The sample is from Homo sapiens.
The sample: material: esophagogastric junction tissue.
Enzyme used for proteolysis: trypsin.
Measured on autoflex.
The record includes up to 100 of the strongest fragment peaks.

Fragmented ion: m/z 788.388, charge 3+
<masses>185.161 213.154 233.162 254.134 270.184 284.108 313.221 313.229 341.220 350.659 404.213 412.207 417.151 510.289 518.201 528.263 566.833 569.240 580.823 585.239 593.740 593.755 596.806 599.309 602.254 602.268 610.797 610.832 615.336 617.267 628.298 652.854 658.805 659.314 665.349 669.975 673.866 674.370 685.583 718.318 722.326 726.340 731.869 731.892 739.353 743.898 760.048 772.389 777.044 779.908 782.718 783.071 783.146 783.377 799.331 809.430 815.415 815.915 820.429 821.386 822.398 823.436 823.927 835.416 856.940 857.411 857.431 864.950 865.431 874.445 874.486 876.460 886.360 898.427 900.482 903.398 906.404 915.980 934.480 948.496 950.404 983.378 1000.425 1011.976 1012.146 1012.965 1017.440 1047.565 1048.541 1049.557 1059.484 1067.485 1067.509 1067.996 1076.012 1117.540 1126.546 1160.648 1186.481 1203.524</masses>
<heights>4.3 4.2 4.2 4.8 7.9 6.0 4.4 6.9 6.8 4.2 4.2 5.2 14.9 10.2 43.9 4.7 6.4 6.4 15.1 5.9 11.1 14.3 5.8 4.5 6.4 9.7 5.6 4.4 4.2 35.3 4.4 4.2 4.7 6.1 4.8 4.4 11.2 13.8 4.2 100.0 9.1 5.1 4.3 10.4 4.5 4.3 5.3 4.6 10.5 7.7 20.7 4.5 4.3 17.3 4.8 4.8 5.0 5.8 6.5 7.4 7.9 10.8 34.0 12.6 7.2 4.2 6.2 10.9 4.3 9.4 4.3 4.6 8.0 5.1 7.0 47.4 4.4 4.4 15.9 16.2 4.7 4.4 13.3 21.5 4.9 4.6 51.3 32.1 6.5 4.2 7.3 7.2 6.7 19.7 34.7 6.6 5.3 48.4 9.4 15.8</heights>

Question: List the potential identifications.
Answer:
1. IVGAPMHDLLLWNNATVTTC[+57.0215]H (confidence 99%)

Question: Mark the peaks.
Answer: b3 = 270.184 | a4 = 313.221 | b4 = 341.220 | y6-H2O++ = 350.659 | y3 = 417.151 | y4 = 518.201 | b11++ = 580.823 | y10-NH3++ = 593.755 | y10++ = 602.268 | y5 = 617.267 | y11++ = 658.805 | b12++ = 673.866 | b12++ M+1 = 674.370 | y6 = 718.318 | precursor-NH3+++ = 782.718 | b8 = 821.386 | b15++ = 823.436 | b16-H2O++ = 864.950 | b16-NH3++ = 865.431 | y8-NH3 = 886.360 | y8 = 903.398 | b9 = 934.480 | y9-NH3 = 1000.425 | y17++ = 1011.976 | y9 = 1017.440 | b10 = 1047.565 | y19-NH3++ = 1067.485 | y19++ = 1076.012 | b11 = 1160.648 | y10-NH3 = 1186.481 | y10 = 1203.524

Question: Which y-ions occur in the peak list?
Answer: y3, y4, y5, y6, y8, y9, y10, y11, y17 and y19.

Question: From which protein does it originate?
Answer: C-1-tetrahydrofolate synthase, cytoplasmic (MTHFD1, P11586), residues 176 to 196.

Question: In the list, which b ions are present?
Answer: b3, b4, b8, b9, b10, b11, b12 and b15.